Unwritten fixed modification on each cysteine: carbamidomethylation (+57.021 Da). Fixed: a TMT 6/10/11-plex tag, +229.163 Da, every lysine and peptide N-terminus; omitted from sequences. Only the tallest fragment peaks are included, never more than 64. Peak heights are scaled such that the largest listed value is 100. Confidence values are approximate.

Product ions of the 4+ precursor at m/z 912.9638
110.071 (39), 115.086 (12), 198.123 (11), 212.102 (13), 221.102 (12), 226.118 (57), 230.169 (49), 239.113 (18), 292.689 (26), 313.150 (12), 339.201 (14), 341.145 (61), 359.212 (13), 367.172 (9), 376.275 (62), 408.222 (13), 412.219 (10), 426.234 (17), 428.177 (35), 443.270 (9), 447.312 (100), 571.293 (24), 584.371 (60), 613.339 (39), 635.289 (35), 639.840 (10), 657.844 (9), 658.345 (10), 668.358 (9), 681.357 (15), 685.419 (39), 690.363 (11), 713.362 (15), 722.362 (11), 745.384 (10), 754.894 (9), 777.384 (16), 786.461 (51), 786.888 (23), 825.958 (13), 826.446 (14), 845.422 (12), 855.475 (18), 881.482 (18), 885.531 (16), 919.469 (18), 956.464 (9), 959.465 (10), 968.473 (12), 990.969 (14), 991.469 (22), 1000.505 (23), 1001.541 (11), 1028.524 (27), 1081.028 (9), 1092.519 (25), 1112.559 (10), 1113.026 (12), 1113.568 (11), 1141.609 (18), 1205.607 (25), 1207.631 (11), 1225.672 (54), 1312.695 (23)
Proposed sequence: EM(+15.99)EPLGW(+3.99)IHTQPNESPQLSPQDVTTHAK
P(correct): 0.85
Could also be: something unlisted, probability 0.15
PTMs: oxidation on M2 and oxidation to kynurenine on W7 | Intensity explained: 78% | Bond coverage: 16 of 27 | Observed mass: 3647.826 Da | Residues whose order the peaks leave open: M2-E3, P4-L5, G6-W7, H9-T10, Q11-E14, P16-L18, P20-D22
Peak annotations:
110.071 39 Imm-H
115.086 12 ?
198.123 11 QP-CO internal
212.102 13 PN internal
221.102 12 HT-H2O internal
226.118 57 QP internal
230.169 49 tag ion
239.113 18 HT internal
292.689 26 y3²⁺
313.150 12 SPQ internal
339.201 14 PQL internal
341.145 61 PNE internal
359.212 13 b1
367.172 9 HTQ internal
376.275 62 y1
408.222 13 ?
412.219 10 ?
426.234 17 SPQL internal
428.177 35 PNES internal
443.270 9 y6²⁺
447.312 100 y2
571.293 24 b3-CH4SO
584.371 60 y3
613.339 39 y9²⁺
635.289 35 b3
639.840 10 ?
657.844 9 ?
658.345 10 ?
668.358 9 ?
681.357 15 ?
685.419 39 y4
690.363 11 ?
713.362 15 b10-H2O²⁺
722.362 11 b10²⁺
745.384 10 ?
754.894 9 ?
777.384 16 b11-H2O²⁺
786.461 51 y5
786.888 23 ?
825.958 13 y13²⁺
826.446 14 ?
845.422 12 b5
855.475 18 ?
881.482 18 ?
885.531 16 y6
919.469 18 ?
956.464 9 b14²⁺
959.465 10 ?
968.473 12 ?
990.969 14 b15-H2O²⁺
991.469 22 b15-NH3²⁺
1000.505 23 ?
1001.541 11 ?
1028.524 27 b7-CH4SO
1081.028 9 ?
1092.519 25 b7
1112.559 10 ?
1113.026 12 ?
1113.568 11 ?
1141.609 18 b8-CH4SO
1205.607 25 b8
1207.631 11 ?
1225.672 54 y9
1312.695 23 y10

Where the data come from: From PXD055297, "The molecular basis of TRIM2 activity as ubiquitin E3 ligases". Species listed for the study: Homo sapiens and Mus musculus. Recorded for this sample: method: TMT isobaric labelling, high pH reversed-phase fractionation, nanoLC-MS/MS DDA; fraction: fraction 11. Digestion of the proteins employed trypsin. Dissociation method: HCD.